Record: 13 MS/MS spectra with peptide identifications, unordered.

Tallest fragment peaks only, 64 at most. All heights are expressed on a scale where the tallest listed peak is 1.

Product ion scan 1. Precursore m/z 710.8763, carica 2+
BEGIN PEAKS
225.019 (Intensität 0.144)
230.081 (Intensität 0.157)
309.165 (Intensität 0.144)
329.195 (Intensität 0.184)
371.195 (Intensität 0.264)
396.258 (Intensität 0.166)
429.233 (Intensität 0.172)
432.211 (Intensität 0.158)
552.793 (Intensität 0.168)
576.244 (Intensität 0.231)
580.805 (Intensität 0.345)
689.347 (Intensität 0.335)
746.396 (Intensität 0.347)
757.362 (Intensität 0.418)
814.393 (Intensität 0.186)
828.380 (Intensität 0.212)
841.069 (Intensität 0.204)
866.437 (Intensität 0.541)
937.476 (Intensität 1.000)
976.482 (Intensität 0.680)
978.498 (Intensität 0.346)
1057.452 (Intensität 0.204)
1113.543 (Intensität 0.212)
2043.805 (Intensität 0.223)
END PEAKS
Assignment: LEQLASFNETLR
Probability: 90%
Other candidates: none in contention
PTMs: none
Mass error: +1.6 ppm
Order not fixed by the main ion series: L1-Q3, S6-R12
Explained peaks: 866.437 y7; 937.476 y8; 371.195 b3; 580.805 y10-H2O^2

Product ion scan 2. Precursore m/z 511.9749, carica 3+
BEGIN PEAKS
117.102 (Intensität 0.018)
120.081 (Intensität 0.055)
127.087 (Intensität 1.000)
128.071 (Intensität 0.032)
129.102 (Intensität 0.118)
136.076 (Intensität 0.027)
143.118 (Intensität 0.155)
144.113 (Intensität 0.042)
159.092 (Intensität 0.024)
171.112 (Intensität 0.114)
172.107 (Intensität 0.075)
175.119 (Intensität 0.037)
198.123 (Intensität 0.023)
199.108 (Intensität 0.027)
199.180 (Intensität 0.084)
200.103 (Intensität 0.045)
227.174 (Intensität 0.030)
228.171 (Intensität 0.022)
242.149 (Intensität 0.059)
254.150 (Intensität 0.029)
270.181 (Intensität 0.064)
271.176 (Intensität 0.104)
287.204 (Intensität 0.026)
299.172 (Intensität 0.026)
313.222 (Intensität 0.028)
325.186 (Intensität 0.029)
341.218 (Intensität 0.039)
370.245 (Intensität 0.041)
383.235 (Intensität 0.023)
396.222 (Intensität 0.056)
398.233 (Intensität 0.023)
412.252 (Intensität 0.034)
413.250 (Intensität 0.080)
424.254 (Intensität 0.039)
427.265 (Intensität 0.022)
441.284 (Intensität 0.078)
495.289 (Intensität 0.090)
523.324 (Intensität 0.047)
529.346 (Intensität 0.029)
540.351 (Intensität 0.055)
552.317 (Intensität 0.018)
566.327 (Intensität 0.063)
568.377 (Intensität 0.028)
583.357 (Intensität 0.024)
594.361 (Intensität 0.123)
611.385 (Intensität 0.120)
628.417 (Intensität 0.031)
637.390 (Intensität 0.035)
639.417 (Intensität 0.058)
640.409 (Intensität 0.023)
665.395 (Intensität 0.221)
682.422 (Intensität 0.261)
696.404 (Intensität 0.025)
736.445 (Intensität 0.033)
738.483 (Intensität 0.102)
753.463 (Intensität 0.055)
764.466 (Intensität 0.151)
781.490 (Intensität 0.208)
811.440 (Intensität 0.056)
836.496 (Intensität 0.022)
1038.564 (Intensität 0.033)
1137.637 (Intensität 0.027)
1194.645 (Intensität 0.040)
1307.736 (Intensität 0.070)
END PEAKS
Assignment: ILLGVNIDHVATLR
Probability: 90%
Other candidates: none in contention
PTMs: none
Mass error: -0.6 ppm
Order not fixed by the main ion series: N6-I7, H9-L13
Explained peaks: 175.119 y1; 696.404 y6; 811.440 y7; 1038.564 y9; 1137.637 y10; 1194.645 y11; 1307.736 y12; 227.174 b2; 271.176 y2-NH3; 199.180 a2

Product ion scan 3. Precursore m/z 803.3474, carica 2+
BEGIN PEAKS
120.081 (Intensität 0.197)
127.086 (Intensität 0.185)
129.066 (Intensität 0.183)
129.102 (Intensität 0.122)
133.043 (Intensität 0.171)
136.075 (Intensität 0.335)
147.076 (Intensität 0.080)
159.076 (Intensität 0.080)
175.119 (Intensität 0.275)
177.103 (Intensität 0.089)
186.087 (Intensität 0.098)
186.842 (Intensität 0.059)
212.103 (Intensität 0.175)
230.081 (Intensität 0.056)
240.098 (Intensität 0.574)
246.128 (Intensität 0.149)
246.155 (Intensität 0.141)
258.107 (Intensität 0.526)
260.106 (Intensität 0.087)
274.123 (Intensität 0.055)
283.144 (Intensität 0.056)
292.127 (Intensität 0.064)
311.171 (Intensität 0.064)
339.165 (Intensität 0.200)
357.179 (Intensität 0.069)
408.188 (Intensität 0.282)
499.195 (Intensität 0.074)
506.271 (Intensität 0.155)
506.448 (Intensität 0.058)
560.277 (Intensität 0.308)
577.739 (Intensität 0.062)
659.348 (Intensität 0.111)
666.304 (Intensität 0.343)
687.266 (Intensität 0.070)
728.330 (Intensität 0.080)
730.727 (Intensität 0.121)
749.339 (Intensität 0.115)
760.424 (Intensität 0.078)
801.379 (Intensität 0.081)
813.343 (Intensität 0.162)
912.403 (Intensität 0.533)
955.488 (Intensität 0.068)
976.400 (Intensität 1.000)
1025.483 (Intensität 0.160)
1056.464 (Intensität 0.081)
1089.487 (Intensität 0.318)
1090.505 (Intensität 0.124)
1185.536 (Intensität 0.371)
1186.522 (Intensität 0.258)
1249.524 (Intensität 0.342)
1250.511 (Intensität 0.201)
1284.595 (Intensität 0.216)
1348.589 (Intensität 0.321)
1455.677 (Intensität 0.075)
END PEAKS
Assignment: EQVC[Carbamidomethyl]IYM[Oxidation]C[Carbamidomethyl]PYAR
Probability: 99%
Other candidates: none in contention
PTMs: carbamidomethylation on C4, oxidation on M7 and carbamidomethylation on C8
Mass error: +1.1 ppm
Order not fixed by the main ion series: E1-Q2, P9-Y10
Explained peaks: 175.119 y1; 246.155 y2; 506.271 y4; 666.304 y5; 813.343 y6; 976.400 y7; 1089.487 y8; 1249.524 y9; 1348.589 y10; 258.107 b2; 357.179 b3; 749.339 y6-CH4SO; 912.403 y7-CH4SO; 1025.483 y8-CH4SO; 1284.595 y10-CH4SO; 240.098 b2-H2O; 339.165 b3-H2O; 499.195 b4-H2O; 246.128 int C[Carbamidomethyl]I-CO; 260.106 int VC[Carbamidomethyl]; 274.123 int C[Carbamidomethyl]I; 133.043 immonium C(cam); 136.075 immonium Y

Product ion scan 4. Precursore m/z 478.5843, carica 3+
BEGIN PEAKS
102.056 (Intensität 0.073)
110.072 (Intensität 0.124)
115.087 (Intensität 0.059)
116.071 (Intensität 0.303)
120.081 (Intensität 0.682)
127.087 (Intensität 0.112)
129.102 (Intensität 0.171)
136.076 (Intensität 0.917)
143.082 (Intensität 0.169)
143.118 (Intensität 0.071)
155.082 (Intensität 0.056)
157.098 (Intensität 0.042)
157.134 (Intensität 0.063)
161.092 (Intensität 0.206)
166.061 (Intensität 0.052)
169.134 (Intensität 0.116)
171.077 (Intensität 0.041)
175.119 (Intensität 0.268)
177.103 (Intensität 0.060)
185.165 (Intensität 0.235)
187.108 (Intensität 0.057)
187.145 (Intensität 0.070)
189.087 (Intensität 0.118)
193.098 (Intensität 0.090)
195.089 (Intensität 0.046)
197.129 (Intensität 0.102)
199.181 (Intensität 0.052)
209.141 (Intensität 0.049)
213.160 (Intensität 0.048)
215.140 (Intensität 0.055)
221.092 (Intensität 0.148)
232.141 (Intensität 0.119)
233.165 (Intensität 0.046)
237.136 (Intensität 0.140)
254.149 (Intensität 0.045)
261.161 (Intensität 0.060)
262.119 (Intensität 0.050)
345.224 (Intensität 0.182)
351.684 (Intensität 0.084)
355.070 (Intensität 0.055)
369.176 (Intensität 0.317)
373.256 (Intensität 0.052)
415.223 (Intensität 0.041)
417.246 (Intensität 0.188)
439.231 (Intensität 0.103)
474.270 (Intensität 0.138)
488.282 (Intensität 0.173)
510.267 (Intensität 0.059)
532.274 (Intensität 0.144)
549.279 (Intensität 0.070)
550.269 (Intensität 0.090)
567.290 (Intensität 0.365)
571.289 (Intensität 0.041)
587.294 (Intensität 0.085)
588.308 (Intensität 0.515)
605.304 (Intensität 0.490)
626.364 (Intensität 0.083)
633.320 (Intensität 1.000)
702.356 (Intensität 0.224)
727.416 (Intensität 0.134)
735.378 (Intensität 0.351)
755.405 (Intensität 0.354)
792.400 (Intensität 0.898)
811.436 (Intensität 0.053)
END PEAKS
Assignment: VHPGVDPVTDLER
Probability: 99%
Other candidates: none in contention
PTMs: none
Mass error: +0.0 ppm
Order not fixed by the main ion series: V1-H2, P3-D6, L11-E12
Explained peaks: 175.119 y1; 417.246 y3; 532.274 y4; 633.320 y5; 415.223 y7^2; 237.136 b2; 605.304 b6; 702.356 b7; 351.684 b7^2; 811.436 y7-H2O; 587.294 b6-H2O; 209.141 a2; 254.149 int PGV; 369.176 int PGVD; 102.056 immonium E; 110.072 immonium H

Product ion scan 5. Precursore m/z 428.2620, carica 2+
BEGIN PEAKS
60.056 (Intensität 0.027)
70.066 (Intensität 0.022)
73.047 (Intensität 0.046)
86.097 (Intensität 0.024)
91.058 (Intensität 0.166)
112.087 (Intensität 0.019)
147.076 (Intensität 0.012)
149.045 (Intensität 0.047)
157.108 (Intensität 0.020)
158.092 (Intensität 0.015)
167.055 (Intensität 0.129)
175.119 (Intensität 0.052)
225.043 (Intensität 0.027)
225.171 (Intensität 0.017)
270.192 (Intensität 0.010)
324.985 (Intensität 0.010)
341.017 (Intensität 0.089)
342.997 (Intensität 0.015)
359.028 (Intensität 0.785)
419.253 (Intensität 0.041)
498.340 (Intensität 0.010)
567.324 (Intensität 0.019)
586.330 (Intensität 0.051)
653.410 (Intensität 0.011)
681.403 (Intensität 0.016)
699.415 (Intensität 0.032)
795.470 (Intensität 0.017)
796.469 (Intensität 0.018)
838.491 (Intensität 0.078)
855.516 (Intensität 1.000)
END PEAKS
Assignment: RLPLGGSR
Probability: 90%
Other candidates: none in contention
PTMs: none
Mass error: +0.9 ppm
Order not fixed by the main ion series: P3-S7
Explained peaks: 175.119 y1; 586.330 y6; 699.415 y7; 270.192 b2; 681.403 b7; 157.108 y1-H2O; 158.092 y1-NH3; 653.410 a7; 419.253 parent-H2O^2; 855.516 parent; 70.066 immonium P; 86.097 immonium L/I; 112.087 immonium R-NH3

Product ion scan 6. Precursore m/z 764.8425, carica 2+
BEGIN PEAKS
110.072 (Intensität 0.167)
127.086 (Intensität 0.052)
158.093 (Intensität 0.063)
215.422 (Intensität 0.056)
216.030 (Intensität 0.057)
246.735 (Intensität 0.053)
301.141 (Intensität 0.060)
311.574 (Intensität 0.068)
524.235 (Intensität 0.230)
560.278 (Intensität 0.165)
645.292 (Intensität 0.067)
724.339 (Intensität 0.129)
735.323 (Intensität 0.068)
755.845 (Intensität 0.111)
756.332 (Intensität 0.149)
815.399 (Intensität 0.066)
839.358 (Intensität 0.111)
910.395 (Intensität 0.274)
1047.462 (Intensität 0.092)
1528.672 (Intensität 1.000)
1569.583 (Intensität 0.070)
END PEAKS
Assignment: [Gln->pyro-Glu]-QQLEHADNNSYAR
Probability: 90%
Other candidates: none in contention
PTMs: cyclisation to pyroglutamate on the N-terminus
Mass error: +0.1 ppm
Order not fixed by the main ion series: Q1-Q2, L3-E4, N8-R13
Explained peaks: 724.339 y6; 839.358 y7; 910.395 y8; 1047.462 y9; 524.235 y9^2; 645.292 y11^2; 158.093 y1-NH3; 755.845 parent-H2O^2; 756.332 parent-NH3^2; 1528.672 parent; 110.072 immonium H

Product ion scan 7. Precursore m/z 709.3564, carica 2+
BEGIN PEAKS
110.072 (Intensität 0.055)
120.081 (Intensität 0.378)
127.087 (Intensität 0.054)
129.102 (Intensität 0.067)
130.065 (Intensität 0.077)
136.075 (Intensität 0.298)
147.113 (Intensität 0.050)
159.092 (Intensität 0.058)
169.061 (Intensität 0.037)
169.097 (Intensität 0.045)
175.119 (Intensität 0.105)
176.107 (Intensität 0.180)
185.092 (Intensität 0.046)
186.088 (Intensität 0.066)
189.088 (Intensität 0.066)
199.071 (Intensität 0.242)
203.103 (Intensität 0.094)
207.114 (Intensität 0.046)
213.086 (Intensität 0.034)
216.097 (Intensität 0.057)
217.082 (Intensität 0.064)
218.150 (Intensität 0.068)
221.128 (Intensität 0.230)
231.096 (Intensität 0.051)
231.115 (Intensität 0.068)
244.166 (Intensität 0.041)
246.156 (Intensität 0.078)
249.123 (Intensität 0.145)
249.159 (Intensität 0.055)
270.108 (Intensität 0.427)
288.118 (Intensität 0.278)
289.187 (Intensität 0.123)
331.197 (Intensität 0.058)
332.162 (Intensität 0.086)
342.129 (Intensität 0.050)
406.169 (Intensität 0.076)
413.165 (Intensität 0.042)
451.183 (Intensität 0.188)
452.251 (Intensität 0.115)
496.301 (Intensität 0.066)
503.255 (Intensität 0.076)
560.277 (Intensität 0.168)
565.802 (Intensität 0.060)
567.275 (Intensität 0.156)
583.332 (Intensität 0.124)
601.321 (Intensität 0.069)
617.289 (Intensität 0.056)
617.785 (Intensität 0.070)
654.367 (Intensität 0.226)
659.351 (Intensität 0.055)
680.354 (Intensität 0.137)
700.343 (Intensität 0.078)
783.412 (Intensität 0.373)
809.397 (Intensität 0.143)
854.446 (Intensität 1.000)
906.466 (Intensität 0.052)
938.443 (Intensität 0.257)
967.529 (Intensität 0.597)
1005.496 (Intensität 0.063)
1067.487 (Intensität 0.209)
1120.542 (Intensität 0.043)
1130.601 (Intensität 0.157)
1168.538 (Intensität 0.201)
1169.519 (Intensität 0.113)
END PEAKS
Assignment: DTAYLAEASHIAR
Probability: 99%
Other candidates: none in contention
PTMs: none
Mass error: -1.1 ppm
Order not fixed by the main ion series: D1-T2, H10-I11
Explained peaks: 175.119 y1; 246.156 y2; 496.301 y4; 583.332 y5; 654.367 y6; 783.412 y7; 854.446 y8; 967.529 y9; 1130.601 y10; 565.802 y10^2; 601.321 y11^2; 217.082 b2; 288.118 b3; 451.183 b4; 199.071 b2-H2O; 270.108 b3-H2O; 617.289 b6-H2O; 189.088 a2; 110.072 immonium H; 136.075 immonium Y

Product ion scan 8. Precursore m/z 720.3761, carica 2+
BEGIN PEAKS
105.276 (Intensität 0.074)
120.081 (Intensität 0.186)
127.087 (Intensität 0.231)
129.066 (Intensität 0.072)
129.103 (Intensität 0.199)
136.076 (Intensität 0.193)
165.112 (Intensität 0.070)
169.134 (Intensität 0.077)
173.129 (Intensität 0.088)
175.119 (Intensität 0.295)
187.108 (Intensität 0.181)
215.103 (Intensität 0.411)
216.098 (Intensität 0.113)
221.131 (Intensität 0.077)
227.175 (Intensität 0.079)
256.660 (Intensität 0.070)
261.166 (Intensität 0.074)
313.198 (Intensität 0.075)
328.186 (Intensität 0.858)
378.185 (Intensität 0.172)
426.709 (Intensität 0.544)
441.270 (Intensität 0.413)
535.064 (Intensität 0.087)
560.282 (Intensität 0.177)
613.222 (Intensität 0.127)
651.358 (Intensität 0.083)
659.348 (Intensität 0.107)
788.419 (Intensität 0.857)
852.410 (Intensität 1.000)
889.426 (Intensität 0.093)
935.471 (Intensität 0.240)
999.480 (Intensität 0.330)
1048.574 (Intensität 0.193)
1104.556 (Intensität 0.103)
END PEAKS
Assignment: DVILFPHM[Oxidation]RPQA
Probability: 90%
Other candidates: none in contention
PTMs: oxidation on M8
Mass error: -1.0 ppm
Order not fixed by the main ion series: D1-V2, H7-A12
Explained peaks: 378.185 y6^2; 852.410 y7; 426.709 y7^2; 999.480 y8; 215.103 b2; 328.186 b3; 441.270 b4; 788.419 y7-CH4SO; 1048.574 y9-CH4SO; 187.108 a2; 227.175 int IL; 120.081 immonium F

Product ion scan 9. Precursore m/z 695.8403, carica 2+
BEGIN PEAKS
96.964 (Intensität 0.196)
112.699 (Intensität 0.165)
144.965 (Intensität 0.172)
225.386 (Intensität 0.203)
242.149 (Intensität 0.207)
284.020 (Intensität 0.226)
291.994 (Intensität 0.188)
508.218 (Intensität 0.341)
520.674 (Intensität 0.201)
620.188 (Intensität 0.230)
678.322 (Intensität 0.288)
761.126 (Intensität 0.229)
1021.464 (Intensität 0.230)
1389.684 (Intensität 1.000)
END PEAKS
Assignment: LQQGTNAAVDAM[Oxidation]R
Probability: 90%
Other candidates: none in contention
PTMs: oxidation on M12
Mass error: -0.7 ppm
Order not fixed by the main ion series: L1-Q2, G4-A7, A8-V9, D10-R13
Explained peaks: 508.218 y4; 678.322 y6; 1021.464 y10; 242.149 b2

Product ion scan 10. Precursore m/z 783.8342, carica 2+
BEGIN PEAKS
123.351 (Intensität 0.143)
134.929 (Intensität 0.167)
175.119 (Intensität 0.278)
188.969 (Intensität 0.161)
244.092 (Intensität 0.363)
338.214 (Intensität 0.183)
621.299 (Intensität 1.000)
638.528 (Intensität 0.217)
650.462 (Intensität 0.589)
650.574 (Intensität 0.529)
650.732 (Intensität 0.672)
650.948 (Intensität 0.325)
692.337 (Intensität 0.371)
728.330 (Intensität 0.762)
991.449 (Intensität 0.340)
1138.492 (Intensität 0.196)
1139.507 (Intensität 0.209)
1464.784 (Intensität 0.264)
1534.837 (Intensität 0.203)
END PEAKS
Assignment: DQGQM[Oxidation]GGGQAPYGER
Probability: 90%
Other candidates: none in contention
PTMs: oxidation on M5
Mass error: +0.6 ppm
Order not fixed by the main ion series: D1-Q2, G3-Q4, G6-Q9, P11-E14
Explained peaks: 175.119 y1; 621.299 y5; 692.337 y6; 991.449 y10; 1138.492 y11; 244.092 b2

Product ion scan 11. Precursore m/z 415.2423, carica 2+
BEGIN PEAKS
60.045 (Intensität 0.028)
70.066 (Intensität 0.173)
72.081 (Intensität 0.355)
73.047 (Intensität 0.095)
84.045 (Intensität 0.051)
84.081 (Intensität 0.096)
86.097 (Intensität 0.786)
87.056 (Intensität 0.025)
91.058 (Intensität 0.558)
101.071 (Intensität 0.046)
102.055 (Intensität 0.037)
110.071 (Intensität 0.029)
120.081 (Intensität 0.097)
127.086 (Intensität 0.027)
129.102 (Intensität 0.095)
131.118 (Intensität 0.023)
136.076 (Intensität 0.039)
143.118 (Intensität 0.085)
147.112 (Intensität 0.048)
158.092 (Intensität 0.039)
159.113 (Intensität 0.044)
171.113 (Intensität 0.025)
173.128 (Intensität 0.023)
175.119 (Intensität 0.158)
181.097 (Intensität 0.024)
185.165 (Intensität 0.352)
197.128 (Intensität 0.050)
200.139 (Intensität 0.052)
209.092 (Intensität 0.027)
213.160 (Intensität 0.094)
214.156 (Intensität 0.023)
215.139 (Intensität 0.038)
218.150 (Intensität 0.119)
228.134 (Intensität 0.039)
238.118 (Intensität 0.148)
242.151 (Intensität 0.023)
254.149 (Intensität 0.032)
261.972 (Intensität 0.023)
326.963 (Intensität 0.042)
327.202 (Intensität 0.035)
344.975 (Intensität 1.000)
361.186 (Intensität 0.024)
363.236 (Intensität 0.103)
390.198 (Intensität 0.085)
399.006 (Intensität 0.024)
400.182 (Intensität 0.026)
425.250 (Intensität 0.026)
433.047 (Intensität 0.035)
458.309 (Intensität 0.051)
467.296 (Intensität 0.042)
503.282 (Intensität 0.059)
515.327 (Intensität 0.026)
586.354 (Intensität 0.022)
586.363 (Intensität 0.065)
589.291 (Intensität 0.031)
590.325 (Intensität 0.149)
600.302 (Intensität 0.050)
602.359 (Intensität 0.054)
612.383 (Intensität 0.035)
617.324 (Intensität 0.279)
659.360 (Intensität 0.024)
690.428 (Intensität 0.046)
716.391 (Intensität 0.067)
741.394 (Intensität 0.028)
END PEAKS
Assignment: LVNIGDAK
Probability: 99%
Other candidates: none in contention
PTMs: none
Mass error: -0.6 ppm
Order not fixed by the main ion series: G5-D6
Explained peaks: 147.112 y1; 218.150 y2; 390.198 y4; 503.282 y5; 617.324 y6; 716.391 y7; 213.160 b2; 327.202 b3; 129.102 y1-H2O; 200.139 y2-H2O; 600.302 y6-NH3; 185.165 a2; 400.182 int NIGD; 72.081 immonium V; 84.081 immonium K-NH3; 86.097 immonium L/I; 87.056 immonium N

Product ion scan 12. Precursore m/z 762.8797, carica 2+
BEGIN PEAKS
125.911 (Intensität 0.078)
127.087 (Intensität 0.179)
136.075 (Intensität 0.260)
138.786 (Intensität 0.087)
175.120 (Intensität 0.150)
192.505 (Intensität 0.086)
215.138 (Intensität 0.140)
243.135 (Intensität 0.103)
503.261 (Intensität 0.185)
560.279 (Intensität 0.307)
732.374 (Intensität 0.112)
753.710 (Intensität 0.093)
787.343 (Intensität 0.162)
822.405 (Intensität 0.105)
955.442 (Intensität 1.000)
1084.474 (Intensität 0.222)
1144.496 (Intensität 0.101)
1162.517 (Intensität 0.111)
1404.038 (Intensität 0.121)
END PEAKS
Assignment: EIVVEPAPEADAER
Probability: 90%
Other candidates: none in contention
PTMs: none
Mass error: -1.2 ppm
Order not fixed by the main ion series: E1-I2, P6-A7, P8-E13
Explained peaks: 175.120 y1; 787.343 y7; 955.442 y9; 1084.474 y10; 243.135 b2; 215.138 a2

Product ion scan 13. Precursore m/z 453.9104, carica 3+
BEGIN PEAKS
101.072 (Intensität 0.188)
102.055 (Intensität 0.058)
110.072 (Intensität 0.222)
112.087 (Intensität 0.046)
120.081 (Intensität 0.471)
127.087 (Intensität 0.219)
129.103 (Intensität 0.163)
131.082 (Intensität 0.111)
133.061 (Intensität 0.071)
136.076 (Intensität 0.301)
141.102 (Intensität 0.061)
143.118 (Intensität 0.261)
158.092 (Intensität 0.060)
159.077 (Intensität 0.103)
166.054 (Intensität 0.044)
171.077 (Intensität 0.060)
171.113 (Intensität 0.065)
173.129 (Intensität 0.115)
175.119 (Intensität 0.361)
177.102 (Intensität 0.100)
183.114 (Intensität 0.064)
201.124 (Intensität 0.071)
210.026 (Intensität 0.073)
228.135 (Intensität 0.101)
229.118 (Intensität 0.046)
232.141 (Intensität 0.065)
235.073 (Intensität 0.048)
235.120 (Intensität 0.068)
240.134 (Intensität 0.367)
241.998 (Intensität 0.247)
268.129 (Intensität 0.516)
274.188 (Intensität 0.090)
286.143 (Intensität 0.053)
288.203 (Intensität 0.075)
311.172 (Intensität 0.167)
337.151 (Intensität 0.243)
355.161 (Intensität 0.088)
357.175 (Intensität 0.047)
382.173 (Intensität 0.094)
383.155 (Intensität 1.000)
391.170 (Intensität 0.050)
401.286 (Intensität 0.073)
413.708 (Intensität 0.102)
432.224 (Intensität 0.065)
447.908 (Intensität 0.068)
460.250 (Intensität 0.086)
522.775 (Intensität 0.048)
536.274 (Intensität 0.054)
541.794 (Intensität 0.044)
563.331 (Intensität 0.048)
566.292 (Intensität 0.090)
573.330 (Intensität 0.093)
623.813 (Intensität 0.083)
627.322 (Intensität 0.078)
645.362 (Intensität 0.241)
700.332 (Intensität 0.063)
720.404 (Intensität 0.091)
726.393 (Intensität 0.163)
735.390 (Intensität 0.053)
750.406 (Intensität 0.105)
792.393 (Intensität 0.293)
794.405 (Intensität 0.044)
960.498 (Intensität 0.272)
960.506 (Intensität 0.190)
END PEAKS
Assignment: LSAQPHYFGIAR
Probability: 99%
Other candidates: none in contention
PTMs: none
Mass error: -0.1 ppm
Order not fixed by the main ion series: A3-Q4, P5-H6, F8-A11
Explained peaks: 175.119 y1; 563.331 y5; 726.393 y6; 960.506 y8; 623.813 y11^2; 201.124 b2; 158.092 y1-NH3; 536.274 y9-NH3^2; 183.114 b2-H2O; 173.129 a2; 447.908 parent-H2O^3; 101.072 immonium Q; 110.072 immonium H; 112.087 immonium R-NH3; 120.081 immonium F; 136.076 immonium Y

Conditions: The specimen is from Pseudomonas aeruginosa BWHPSA046. Digestion was done with trypsin. Note that the instrument was Q Exactive Plus. Peaks come from MaxQuant's processed lists, in which most multiply charged fragments are given as 1+.